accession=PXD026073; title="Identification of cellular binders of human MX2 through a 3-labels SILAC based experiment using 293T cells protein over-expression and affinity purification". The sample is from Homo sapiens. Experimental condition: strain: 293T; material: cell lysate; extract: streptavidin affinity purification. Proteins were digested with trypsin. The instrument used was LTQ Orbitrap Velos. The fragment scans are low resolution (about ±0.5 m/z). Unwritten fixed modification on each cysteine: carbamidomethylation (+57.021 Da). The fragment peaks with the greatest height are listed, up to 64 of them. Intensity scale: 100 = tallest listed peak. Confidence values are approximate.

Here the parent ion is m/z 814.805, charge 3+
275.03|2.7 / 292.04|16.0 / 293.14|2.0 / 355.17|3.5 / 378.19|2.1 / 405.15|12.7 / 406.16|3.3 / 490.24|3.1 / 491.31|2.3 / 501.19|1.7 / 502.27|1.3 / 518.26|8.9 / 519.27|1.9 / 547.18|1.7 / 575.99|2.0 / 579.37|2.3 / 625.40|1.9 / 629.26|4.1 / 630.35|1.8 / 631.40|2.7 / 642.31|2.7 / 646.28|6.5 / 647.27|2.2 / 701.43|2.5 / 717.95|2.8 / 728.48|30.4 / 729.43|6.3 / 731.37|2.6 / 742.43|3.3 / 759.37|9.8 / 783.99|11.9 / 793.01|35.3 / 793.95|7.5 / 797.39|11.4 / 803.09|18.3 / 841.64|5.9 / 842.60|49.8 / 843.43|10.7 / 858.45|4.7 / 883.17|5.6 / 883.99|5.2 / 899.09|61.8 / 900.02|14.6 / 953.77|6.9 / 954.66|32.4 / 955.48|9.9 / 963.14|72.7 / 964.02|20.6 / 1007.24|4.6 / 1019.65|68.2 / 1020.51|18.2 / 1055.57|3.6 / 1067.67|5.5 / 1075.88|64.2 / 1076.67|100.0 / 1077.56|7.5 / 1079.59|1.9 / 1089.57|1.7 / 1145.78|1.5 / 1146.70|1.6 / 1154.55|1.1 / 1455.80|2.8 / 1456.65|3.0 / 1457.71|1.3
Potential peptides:
1. YQLLQLVEPFGVISNHLILNK(+4) - near certain, 99%
Formula: C115H180[2H]4N28O30
Theoretical neutral mass: 2441.3984 Da
Protein match: Matrin-3 (MATR3, P43243)
Residues: 413-433
Taxon: Homo sapiens
Ion assignments:
m/z 275.03: b2-NH3
m/z 292.04: b2
m/z 378.19: y3
m/z 405.15: b3
m/z 406.16: b3+i
m/z 490.24: a4
m/z 518.26: b4
m/z 519.27: b4+i
m/z 629.26: b5-NH3
m/z 630.35: b5-NH3+i
m/z 646.28: b5
m/z 647.27: b5+i
m/z 728.48: y13²⁺
m/z 731.37: a6
m/z 759.37: b6
m/z 783.99: y14-H2O²⁺
m/z 793.01: y14²⁺
m/z 842.60: y15²⁺
m/z 858.45: b7
m/z 899.09: y16²⁺
m/z 963.14: y17²⁺
m/z 1019.65: y18²⁺
m/z 1055.57: y9
m/z 1075.88: y19²⁺
m/z 1455.80: y13
m/z 1456.65: y13+i